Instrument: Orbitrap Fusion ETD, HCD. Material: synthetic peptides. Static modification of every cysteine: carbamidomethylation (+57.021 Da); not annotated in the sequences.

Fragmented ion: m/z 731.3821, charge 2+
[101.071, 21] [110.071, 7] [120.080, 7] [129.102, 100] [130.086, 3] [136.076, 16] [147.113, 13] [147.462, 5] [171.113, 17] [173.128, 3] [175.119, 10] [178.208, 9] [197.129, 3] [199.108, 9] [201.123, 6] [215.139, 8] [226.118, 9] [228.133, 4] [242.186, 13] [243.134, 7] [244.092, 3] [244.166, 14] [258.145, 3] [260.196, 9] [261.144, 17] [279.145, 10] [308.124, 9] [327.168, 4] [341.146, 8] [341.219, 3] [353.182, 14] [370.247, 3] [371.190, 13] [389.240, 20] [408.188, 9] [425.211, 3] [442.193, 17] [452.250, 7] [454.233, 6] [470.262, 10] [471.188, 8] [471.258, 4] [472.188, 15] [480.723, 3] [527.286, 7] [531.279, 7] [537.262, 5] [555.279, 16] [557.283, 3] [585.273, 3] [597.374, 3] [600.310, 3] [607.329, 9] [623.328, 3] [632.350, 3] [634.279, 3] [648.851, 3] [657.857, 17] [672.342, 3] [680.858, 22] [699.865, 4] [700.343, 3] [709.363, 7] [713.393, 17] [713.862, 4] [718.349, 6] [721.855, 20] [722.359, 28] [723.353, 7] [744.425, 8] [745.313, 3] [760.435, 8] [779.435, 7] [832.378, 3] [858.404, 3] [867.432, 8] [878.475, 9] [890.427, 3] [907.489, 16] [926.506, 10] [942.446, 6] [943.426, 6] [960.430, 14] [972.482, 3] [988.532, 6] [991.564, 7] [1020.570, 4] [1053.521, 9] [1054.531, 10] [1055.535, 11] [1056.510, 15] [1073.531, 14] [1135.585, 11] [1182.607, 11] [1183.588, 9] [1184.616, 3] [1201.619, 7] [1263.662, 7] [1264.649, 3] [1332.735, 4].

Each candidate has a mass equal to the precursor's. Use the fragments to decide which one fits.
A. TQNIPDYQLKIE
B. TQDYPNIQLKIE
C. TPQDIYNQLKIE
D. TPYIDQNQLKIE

It's C: TPQDIYNQLKIE. Matching b and y ions: 8 for A, 8 for B, 18 for C and 13 for D.

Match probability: 99%
Peak assignments:
Q immonium 101.071
Y immonium 136.076
a2 171.113
b2 199.108
y2-H2O 243.134
y2 261.144
b3 327.168
internal PQD 341.146
internal QLK 370.247
y3 389.240
b4 442.193
internal PQDI 454.233
a5 527.286
b5-H2O 537.262
b5 555.279
y10-H2O²⁺ 623.328
b11-H2O²⁺ 648.851
b11²⁺ 657.857
y11-NH3²⁺ 672.342
y11²⁺ 680.858
b6-H2O 700.343
b6 718.349
y6 744.425
b7 832.378
y7 907.489
b8-H2O 942.446
b8-NH3 943.426
b8 960.430
y8 1020.570
b9-H2O 1055.535
b9-NH3 1056.510
b9 1073.531
y9 1135.585
b10-NH3 1184.616
b10 1201.619
y10 1263.662
y10+i 1264.649